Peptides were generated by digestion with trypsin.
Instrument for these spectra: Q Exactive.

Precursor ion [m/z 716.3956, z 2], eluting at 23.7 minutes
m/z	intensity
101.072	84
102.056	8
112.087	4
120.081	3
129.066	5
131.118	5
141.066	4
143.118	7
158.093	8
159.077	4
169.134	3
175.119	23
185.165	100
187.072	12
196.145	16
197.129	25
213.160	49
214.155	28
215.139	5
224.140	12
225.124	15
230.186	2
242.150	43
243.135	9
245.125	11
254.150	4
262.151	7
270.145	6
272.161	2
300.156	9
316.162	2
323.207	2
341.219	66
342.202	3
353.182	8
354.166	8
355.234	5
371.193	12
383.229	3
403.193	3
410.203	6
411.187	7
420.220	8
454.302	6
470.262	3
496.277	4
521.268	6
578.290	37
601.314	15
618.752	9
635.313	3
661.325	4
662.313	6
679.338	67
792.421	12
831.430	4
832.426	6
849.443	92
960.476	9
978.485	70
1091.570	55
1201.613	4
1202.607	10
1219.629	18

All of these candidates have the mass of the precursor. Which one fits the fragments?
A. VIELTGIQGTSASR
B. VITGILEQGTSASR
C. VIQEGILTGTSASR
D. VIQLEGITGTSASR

Option D. b and y ions matched in the spectrum: 8 for A, 7 for B, 12 for C and 14 for D.

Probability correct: 99%
Explained peaks: 101.072 = imm. Q, 102.056 = imm. E, 112.087 = imm. R-NH3, 141.066 = internal TG-H2O, 158.093 = y1-NH3, 159.077 = internal TG, 175.119 = y1, 185.165 = a2, 187.072 = internal EG, 197.129 = internal IT-H2O, 213.160 = b2, 214.155 = internal IQ-CO, 215.139 = internal IT, 225.124 = internal LE-H2O, 242.150 = internal IQ, 243.135 = internal LE, 245.125 = y2-NH3, 254.150 = internal GIT-H2O, 262.151 = y2, 272.161 = internal GIT, 300.156 = internal LEG, 316.162 = y3-NH3, 323.207 = b3-H2O, 341.219 = b3, 353.182 = internal QLE-H2O, 355.234 = internal IQL, 371.193 = internal QLE, 403.193 = y4-NH3, 420.220 = y4, 454.302 = b4, 521.268 = y5, 578.290 = y6, 601.314 = y12-H2O^2+, 661.325 = y7-H2O, 662.313 = y7-NH3, 679.338 = y7, 792.421 = y8, 831.430 = y9-H2O, 849.443 = y9, 960.476 = y10-H2O, 978.485 = y10, 1091.570 = y11, 1201.613 = y12-H2O, 1202.607 = y12-NH3, 1219.629 = y12